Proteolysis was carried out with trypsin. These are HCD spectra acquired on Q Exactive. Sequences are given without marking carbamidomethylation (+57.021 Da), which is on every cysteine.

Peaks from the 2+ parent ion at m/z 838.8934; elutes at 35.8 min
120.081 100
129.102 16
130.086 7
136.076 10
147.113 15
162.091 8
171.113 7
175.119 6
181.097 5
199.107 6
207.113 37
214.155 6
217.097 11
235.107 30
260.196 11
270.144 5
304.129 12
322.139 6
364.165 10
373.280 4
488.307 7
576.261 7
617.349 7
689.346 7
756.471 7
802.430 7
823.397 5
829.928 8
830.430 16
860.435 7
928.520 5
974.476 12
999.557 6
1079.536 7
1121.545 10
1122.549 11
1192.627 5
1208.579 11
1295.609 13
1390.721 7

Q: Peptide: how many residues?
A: Peptide length = 14 residues.

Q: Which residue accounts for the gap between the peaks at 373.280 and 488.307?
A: They sit 115.027 apart, and that matches aspartate (D) (residue mass 115.027).

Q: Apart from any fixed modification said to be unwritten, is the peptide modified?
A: No, there is none to report.

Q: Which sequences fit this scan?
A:
1. FSFSSFNNEEDIIK - firm

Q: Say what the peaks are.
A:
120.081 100 immonium F
129.102 16 y1-H2O
130.086 7 y1-NH3
136.076 10 ?
147.113 15 y1
162.091 8 ?
171.113 7 ?
175.119 6 ?
181.097 5 ?
199.107 6 ?
207.113 37 a2
214.155 6 ?
217.097 11 b2-H2O
235.107 30 b2
260.196 11 y2
270.144 5 ?
304.129 12 internal SFS-H2O
322.139 6 internal SFS
364.165 10 b3-H2O
373.280 4 y3
488.307 7 y4
576.261 7 ?
617.349 7 y5
689.346 7 ?
756.471 7 ?
802.430 7 ?
823.397 5 ?
829.928 8 ?
830.430 16 ?
860.435 7 y7
928.520 5 ?
974.476 12 y8
999.557 6 ?
1079.536 7 ?
1121.545 10 y9
1122.549 11 y9 isotope
1192.627 5 ?
1208.579 11 y10
1295.609 13 y11
1390.721 7 ?

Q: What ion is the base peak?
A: The peak at m/z 120.081 is assigned to immonium F, which represents the immonium ion of phenylalanine.

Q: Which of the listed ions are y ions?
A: y1, y2, y3, y4, y5, y7, y8, y9, y10 and y11.